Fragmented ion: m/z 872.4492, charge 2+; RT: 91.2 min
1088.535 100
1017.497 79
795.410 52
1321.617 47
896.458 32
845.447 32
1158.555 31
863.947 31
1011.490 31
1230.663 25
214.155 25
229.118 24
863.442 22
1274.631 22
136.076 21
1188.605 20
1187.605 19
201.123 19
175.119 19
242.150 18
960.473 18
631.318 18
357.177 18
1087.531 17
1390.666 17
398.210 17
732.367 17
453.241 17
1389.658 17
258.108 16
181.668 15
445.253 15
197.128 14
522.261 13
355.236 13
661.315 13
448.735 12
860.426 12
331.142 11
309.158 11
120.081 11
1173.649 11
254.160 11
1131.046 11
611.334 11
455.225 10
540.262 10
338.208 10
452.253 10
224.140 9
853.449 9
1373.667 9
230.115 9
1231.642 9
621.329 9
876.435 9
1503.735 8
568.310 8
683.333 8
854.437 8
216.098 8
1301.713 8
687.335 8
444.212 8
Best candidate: QLLDSVAGDLTGEAAQR (near certain)
Formula: C72H122N22O28; Theoretical neutral mass: 1742.8799 Da; Error: +2.3 ppm; Explained intensity: 48%; Cleavages seen: 12 of 16; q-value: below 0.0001; Observed mass: 1742.884 Da; Order not fixed by the main ion series: Q1-L2, G12-E13, A14-Q16
Matched peaks:
- y11, 1088.535
- y10, 1017.497
- y8, 845.447
- precursor-18^2+ isotope, 863.947
- a2, 214.155
- precursor-18^2+, 863.442
- y13, 1274.631
- y12 isotope, 1188.605
- y12, 1187.605
- y1, 175.119
- b2, 242.150
- y9, 960.473
- y6, 631.318
- y14 isotope, 1390.666
- y7, 732.367
- b4-17, 453.241
- y14, 1389.658
- int(GEA), 258.108
- y4, 445.253
- b3, 355.236
- b5-17, 540.262
- b3-17, 338.208
- b4-18, 452.253
- b2-18, 224.140
Another precursor seems to contribute: VEQSPTQQLDAVYFDTPSHDLAR, 3+, precursor 873.09. Ions: b2 229.118, b3 357.177, b4 444.212, y7 795.410, y8 896.458, y9 1011.490, y10 1158.555, y11 1321.617

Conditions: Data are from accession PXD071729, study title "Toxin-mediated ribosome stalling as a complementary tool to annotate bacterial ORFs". Sample origin: Mycobacterium tuberculosis H37Rv. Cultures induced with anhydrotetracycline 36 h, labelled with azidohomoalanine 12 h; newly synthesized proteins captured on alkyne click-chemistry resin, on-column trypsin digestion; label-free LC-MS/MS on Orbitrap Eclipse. The sample was digested using trypsin. Note that the instrument was Orbitrap Eclipse.